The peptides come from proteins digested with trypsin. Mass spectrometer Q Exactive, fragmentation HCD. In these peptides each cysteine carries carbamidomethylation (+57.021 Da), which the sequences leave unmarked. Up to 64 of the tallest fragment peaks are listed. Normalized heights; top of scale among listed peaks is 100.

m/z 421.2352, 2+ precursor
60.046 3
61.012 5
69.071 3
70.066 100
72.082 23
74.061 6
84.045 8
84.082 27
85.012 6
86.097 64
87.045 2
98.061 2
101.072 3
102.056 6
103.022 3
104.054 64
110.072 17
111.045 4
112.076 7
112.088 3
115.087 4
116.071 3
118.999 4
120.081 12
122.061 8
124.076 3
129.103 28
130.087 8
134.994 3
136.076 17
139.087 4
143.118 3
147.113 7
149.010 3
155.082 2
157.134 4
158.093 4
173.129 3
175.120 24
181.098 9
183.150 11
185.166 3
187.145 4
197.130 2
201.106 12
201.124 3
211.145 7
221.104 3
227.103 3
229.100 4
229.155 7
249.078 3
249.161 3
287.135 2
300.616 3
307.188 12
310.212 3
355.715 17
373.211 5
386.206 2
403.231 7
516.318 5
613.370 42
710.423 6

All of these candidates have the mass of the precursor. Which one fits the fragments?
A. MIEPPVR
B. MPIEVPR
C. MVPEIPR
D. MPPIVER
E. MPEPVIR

Candidate D.

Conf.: secure
Peak annotations: imm. P = 70.066 | imm. V = 72.082 | imm. E-H2O = 84.045 | imm. L/I = 86.097 | imm. E = 102.056 | imm. M = 104.054 | imm. R-NH3 = 112.088 | y1-NH3 = 158.093 | y1 = 175.120 | internal PI-CO = 183.150 | a2 = 201.106 | internal PI = 211.145 | b2 = 229.100 | y2-NH3 = 287.135 | y5++ = 307.188 | internal PIV = 310.212 | y6++ = 355.715 | y3-NH3 = 386.206 | y3 = 403.231 | y4 = 516.318 | y5 = 613.370 | y6 = 710.423